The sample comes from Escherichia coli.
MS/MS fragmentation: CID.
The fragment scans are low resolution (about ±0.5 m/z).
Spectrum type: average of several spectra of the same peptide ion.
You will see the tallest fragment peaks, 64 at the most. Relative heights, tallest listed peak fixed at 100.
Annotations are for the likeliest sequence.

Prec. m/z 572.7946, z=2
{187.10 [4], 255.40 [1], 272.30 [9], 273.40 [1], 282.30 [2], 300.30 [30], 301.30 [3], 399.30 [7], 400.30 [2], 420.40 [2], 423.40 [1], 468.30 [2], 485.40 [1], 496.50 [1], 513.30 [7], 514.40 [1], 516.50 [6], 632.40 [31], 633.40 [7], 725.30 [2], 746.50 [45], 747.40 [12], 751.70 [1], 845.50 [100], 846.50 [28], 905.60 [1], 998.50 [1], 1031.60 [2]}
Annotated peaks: 272.30 a2, 300.30 b2, 399.30 b3, 400.30 b3 13C, 420.40 y4, 513.30 b4, 514.40 b4 13C, 516.50 y9 2+, 632.40 y6, 633.40 y6 13C, 746.50 y7, 747.40 y7 13C, 845.50 y8, 846.50 y8 13C
Shortlist: {"LWVNPDCGLK": "99%"}
Chemical formula: C52H81N13O14S
Calculated monoisotopic mass: 1143.5747 Da
Protein: 5-methyltetrahydropteroyltriglutamate--homocysteine methyltransferase (metE, P25665)
Protein positions: 720-729
Taxon: Escherichia coli
Residues whose order the peaks leave open: P5-D6, C7-K10